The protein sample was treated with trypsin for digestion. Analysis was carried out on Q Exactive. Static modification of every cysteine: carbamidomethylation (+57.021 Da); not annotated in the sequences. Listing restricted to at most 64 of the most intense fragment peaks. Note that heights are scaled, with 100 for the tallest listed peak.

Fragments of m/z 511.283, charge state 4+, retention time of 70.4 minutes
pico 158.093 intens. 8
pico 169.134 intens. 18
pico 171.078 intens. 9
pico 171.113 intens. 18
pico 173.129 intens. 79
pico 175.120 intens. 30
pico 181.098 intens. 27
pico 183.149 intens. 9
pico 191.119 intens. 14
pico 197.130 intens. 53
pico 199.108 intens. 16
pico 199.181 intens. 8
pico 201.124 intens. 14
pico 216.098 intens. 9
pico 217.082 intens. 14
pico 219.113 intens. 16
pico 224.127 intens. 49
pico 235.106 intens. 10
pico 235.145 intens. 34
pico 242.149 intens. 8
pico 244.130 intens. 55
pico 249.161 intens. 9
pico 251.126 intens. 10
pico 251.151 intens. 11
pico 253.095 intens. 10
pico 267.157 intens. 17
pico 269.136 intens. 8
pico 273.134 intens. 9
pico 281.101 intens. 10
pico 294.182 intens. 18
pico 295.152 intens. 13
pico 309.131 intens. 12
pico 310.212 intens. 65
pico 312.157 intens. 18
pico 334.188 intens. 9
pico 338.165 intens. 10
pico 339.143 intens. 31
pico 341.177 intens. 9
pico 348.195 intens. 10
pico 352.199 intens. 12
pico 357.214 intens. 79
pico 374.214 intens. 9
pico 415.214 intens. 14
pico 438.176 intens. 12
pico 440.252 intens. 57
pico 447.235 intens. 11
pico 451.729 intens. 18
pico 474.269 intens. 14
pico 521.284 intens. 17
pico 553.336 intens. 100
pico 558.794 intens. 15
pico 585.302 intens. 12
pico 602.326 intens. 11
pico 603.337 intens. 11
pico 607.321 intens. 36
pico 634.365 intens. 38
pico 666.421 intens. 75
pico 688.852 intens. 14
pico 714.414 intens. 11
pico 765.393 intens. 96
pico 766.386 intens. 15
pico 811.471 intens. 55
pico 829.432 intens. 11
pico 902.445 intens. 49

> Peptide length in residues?
It has 18 residues.

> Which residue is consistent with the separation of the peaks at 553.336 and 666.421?
The gap is 113.085, which matches leucine or isoleucine (L/I), residue mass 113.084.

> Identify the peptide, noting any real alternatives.
KDPVLIYPTLHYQNGGVK (confidence 99%)

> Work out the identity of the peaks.
244.130 b2 | 310.212 internal PVL | 312.157 internal DPV | 334.188 internal TLH-H2O | 352.199 internal TLH | 440.252 b4 | 451.729 y8^2 | 474.269 y5 | 553.336 b5 | 558.794 y10^2 | 585.302 y6-NH3 | 602.326 y6 | 607.321 y11^2 | 666.421 b6 | 688.852 y12^2 | 765.393 y7 | 811.471 b7-H2O | 902.445 y8

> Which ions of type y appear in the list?
y5, y6, y7, y8, y10, y11 and y12.

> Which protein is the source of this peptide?
Succinate dehydrogenase/fumarate reductase, flavoprotein subunit (sdhA or nadB, A0A0K2G833, Nitrospira moscoviensis), residues 416 to 433; the same sequence is also encoded elsewhere (other genes: 2).

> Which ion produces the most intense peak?
m/z 553.336 = b5; the first 5 residues (KDPVL), charge 1+.

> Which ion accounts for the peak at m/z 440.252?
For m/z 440.252, the assignment is b4: the first 4 residues (KDPV), charge 1+.